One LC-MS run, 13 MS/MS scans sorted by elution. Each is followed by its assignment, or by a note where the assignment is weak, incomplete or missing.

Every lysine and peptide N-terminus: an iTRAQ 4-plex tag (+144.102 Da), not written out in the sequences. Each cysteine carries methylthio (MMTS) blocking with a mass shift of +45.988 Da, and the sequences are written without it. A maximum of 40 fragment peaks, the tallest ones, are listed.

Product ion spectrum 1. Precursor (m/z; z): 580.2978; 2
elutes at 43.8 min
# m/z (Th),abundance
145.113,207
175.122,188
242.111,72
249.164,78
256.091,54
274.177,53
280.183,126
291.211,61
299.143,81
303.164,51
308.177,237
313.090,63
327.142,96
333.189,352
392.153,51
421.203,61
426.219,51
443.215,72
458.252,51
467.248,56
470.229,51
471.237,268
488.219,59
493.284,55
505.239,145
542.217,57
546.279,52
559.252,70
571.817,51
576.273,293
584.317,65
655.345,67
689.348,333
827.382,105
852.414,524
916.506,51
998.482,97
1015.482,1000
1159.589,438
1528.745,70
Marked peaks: y1 175.12; y3 333.19; y5 505.24; y6 576.27; y7 689.35; y8 852.41; b1 308.18; b2 471.24; b3 584.32; b4 655.35; y5-NH3 488.22; y6-NH3 559.25; a1 280.18; p 1159.59
Sequence: YYIAGDSAR
ID confidence: very high
Competing matches: none in contention
Matched intensity: 54% | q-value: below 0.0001 | Precursor neutral mass: 1158.581 Da

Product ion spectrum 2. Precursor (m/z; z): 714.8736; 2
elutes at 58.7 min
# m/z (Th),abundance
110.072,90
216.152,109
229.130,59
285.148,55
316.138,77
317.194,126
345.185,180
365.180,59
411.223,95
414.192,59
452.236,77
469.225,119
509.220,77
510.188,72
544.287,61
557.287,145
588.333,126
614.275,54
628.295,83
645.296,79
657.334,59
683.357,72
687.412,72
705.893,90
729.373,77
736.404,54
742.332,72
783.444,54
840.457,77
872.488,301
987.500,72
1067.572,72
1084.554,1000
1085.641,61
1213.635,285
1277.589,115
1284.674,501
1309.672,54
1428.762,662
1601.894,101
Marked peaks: y6 588.33; y7 687.41; y9 872.49; y10 987.50; y11 1084.55; y12 1213.64; b2 345.19; b5 628.30; b6 742.33; y2-NH3 229.13; y8-H2O 783.44; a2 317.19
Sequence: AEPDANVAALSAR
ID confidence: high
Competing matches: none in contention
Matched intensity: 43% | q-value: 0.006 | Source protein: ParB/RepB/Spo0J family partition protein (DN052_12280, A0A2W1K0T1) | Precursor neutral mass: 1427.733 Da

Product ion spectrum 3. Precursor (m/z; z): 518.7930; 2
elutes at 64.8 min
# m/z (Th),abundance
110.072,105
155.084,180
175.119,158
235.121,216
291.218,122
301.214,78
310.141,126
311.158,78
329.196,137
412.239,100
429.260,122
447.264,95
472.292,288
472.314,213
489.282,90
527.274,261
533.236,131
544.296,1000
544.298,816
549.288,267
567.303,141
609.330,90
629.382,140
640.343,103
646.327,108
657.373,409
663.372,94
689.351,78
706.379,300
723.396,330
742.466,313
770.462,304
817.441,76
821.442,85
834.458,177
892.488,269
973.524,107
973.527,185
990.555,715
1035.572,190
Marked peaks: y1 175.12; y7 821.44; b4 549.29
Sequence: AGEFVTLR
ID confidence: high
Competing matches: none in contention
Matched intensity: 6% | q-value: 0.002 | Source protein: Arginine--tRNA ligase (argS, B5EL87) | Precursor neutral mass: 1035.571 Da

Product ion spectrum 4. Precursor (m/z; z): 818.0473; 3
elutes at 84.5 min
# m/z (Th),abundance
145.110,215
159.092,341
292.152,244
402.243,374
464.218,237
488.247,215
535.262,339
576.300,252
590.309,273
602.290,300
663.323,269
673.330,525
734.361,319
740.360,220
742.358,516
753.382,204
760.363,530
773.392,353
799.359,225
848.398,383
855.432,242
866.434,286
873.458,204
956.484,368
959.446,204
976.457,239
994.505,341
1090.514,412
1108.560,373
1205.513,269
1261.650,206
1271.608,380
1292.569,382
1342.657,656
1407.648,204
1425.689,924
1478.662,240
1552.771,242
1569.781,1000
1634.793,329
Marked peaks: y5 535.26; y6 663.32; y7 734.36; y8 848.40; y9 976.46; y10 1090.51; y11 1205.51; y12 1292.57; y13 1478.66; b3 488.25; b5 602.29; b6 673.33; b7 760.36; b8 873.46; y9-NH3 959.45; b7-H2O 742.36; b8-H2O 855.43; b9-H2O 956.48; Imm-W 159.09; cleaved tag 145.11
Sequence: IDDGGASLTWSDNQNAQAGTMR
ID confidence: very high
Competing matches: none in contention
Matched intensity: 47% | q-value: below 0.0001 | Source protein: Large ribosomal subunit protein uL6 (rplF, B5ELZ4) | Precursor neutral mass: 2451.120 Da

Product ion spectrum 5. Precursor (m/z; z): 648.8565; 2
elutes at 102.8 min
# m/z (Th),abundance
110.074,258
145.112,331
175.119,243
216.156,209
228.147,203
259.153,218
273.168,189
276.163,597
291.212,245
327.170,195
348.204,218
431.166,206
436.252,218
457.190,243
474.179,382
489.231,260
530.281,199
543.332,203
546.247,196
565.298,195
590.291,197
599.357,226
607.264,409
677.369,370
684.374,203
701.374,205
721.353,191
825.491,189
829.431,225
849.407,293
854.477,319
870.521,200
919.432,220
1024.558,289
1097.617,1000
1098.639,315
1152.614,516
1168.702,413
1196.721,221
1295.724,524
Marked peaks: y1 175.12; y9 1024.56; b1 273.17; b5 677.37
Sequence: QSFIGGIFQR
ID confidence: high
Competing matches: none in contention
Matched intensity: 9% | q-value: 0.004 | Source protein: Outer membrane protein assembly factor BamC (DN052_08340, A0A2W1K378) | Precursor neutral mass: 1295.698 Da

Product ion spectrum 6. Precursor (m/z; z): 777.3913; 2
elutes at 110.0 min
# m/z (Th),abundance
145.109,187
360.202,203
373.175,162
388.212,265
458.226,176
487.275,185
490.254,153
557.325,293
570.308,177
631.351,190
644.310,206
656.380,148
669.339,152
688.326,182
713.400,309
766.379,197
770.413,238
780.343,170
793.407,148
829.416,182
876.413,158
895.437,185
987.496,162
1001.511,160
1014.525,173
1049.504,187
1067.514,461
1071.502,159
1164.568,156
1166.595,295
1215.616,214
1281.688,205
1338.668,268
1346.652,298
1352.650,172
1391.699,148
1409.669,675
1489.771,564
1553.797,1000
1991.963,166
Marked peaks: y6 766.38; y7 895.44; y9 1067.51; y10 1166.60; y11 1352.65; b2 388.21; b3 487.28; y9-H2O 1049.50; b4-H2O 570.31; cleaved tag 145.11
Sequence: GWVTAEYSMLPR
ID confidence: high
Competing matches: none in contention
Matched intensity: 24% | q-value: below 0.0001 | Source protein: Ribonuclease PH (rph, A0A2W1K0A0) | Precursor neutral mass: 1552.768 Da

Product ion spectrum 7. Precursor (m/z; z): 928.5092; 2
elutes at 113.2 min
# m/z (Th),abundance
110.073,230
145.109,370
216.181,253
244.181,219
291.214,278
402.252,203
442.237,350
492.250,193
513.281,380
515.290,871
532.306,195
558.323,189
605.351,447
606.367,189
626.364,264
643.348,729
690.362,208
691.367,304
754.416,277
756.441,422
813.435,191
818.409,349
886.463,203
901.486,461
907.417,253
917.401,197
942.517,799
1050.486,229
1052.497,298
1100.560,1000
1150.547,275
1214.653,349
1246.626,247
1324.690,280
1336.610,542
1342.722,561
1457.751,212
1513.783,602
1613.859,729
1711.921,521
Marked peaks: y9 942.52; y15 1513.78; b1 244.18; b4 515.29; b5 643.35; b6 756.44; y10-H2O++ 513.28; y13-NH3 1324.69; a1 216.18; cleaved tag 145.11
Sequence: VVGDQIGTPTWAAGLAR
ID confidence: high
Competing matches: none in contention
Matched intensity: 33% | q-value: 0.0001 | Source protein: dTDP-4-dehydrorhamnose reductase (rfbD, A0A2W1K761) | Precursor neutral mass: 1855.004 Da

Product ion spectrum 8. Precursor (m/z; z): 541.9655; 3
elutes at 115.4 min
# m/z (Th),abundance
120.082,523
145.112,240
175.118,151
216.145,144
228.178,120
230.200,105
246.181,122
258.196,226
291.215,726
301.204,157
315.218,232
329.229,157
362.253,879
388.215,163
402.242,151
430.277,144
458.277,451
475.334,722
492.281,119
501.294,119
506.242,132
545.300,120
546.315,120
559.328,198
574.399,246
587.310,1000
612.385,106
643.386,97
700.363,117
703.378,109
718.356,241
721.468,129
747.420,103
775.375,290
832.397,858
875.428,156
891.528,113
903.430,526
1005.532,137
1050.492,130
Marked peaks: y1 291.22; y2 362.25; y3 475.33; y4 574.40; y5 721.47; b1 258.20; b2 329.23; b3 458.28; b4 587.31; b5 718.36; b6 775.38; b7 832.40; b8 903.43; b9 1050.49; a1 230.20; a3 430.28; Imm-F 120.08
Sequence: LAEEMGGAFVLAK
ID confidence: very high
Competing matches: none in contention
Matched intensity: 69% | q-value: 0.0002 | Source protein: Thioredoxin (trxA, A0A2W1KGI5) | Precursor neutral mass: 1622.875 Da

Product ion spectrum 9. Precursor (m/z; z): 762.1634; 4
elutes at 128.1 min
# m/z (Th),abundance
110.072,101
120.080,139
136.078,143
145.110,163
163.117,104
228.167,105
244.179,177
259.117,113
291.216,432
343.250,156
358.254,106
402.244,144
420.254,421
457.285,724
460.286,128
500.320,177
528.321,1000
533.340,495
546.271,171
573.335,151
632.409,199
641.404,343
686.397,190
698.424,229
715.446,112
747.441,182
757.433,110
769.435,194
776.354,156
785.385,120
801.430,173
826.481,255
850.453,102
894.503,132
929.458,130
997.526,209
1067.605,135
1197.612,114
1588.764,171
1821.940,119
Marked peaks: y1 291.22; y2 420.25; y3 533.34; y4 632.41; y5 747.44; y6 894.50; b1 244.18; b2 343.25; b3 457.29; b4 528.32; b5 641.40; b6 698.42; b7 826.48; y2-H2O 402.24; Imm-F 120.08; cleaved tag 145.11
Sequence: VVNALGQPVDGKGAIDAEEFDVLEK
ID confidence: very high
Competing matches: none in contention
Matched intensity: 61% | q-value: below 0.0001 | Source protein: ATP synthase subunit alpha (atpA, B5ER44) | Precursor neutral mass: 3044.624 Da

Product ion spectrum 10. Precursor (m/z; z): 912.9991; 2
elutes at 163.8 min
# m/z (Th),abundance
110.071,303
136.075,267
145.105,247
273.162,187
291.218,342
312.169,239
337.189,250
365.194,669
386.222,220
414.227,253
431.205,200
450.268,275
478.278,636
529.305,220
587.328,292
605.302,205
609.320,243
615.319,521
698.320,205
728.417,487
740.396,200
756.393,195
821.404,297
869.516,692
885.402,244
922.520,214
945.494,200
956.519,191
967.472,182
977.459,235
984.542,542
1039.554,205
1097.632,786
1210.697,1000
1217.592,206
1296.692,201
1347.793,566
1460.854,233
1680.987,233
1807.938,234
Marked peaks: y8 869.52; y9 984.54; y10 1097.63; y11 1210.70; y12 1347.79; y13 1460.85; b2 365.19; b3 478.28; b5 728.42; b7 956.52; b8-H2O 1039.55; Imm-H 110.07; Imm-Y 136.08
Sequence: GYLHLLDTLLAQAPR
ID confidence: high
Competing matches: none in contention
Matched intensity: 50% | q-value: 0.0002 | Precursor neutral mass: 1823.984 Da

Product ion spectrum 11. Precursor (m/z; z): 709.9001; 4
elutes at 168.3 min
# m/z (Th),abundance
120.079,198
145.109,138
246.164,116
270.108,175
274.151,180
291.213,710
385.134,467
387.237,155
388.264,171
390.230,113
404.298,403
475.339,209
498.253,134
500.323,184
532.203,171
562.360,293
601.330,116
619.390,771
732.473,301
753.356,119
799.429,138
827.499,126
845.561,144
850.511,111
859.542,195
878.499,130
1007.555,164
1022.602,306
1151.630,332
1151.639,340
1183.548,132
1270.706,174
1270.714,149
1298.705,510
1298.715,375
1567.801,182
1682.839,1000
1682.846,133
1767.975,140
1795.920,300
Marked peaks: y1 291.21; y2 404.30; y3 475.34; y4 562.36; y5 619.39; y6 732.47; y7 845.56; b1 274.15; b2 387.24; b3 500.32; b5 859.54; b6 1022.60; b7 1151.64; b8 1298.72; b11 1567.80; b12 1682.85; b13 1795.92; internal-PGD 270.11; internal-PGDD 385.13; Imm-F 120.08; cleaved tag 145.11
Sequence: ELLSKYEFPGDDIPVIIGSALK
ID confidence: very high
Competing matches: none in contention
Matched intensity: 60% | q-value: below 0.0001 | Source protein: Elongation factor Tu (tuf, A0A179BLI9) | Precursor neutral mass: 2835.571 Da

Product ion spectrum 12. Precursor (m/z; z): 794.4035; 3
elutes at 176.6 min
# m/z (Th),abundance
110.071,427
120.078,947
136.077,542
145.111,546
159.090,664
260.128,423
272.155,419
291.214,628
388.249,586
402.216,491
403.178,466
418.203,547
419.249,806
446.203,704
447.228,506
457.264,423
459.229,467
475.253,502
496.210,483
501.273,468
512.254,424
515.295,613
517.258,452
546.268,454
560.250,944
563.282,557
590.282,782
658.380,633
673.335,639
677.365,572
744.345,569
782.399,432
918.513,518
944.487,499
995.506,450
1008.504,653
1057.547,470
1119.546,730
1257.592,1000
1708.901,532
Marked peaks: y3 419.25; y8 918.51; y15 1708.90; b3 446.20; b4 560.25; b5 673.34; b8 1008.50; y3-NH3 402.22; y5-NH3 546.27; y6-H2O 658.38; b16-H2O++ 944.49; a3 418.20; internal-FDAL 447.23; cleaved tag 145.11
Sequence: DGENLSTFDALREILSGPFR
ID confidence: low
Competing matches: none in contention
Precursor neutral mass: 2380.189 Da

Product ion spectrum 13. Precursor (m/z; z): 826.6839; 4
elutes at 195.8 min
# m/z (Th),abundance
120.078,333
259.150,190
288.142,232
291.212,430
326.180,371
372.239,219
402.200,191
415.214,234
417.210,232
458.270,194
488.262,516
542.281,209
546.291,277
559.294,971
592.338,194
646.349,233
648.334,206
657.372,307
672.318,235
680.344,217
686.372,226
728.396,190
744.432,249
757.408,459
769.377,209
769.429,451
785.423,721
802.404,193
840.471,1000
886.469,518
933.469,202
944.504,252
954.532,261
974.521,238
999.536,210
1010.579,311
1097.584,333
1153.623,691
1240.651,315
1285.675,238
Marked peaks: y6 657.37; y7 728.40; y8 785.42; y9 886.47; y12 1153.62; b4 488.26; b5 559.29; b7 769.43; b8 840.47; b10 1010.58; y3-NH3 326.18; Imm-F 120.08
Sequence: TGNAAPLAIGFTLVMAVTFMGPLTGASLNPAR
ID confidence: high
Competing matches: none in contention
Matched intensity: 48% | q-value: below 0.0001 | Source protein: MIP family channel protein (AFE_0154, B7J3Q0) | Precursor neutral mass: 3302.706 Da

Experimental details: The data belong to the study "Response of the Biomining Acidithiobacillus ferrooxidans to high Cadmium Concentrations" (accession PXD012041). The analysed material came from Acidithiobacillus ferrooxidans ATCC 53993. Cells washed, sonicated; proteins precipitated, reduced (TCEP), alkylated (MMTS), trypsin-digested, iTRAQ 4-plex labelled (114 control, 115 adapted 100 mM CdSO4, 116 75 mM CdSO4 shock), pooled; nanoLC C18 250 min gradient, TripleTOF 5600 IDA. Experimental condition: strain: ATCC 53993; material: cells; itraq mix: control (114), adapted to 100 mM CdSO4 (115), 60 min shock in 75 mM CdSO4 (116). Protein cleavage by trypsin. Spectrometer: TripleTOF 5600.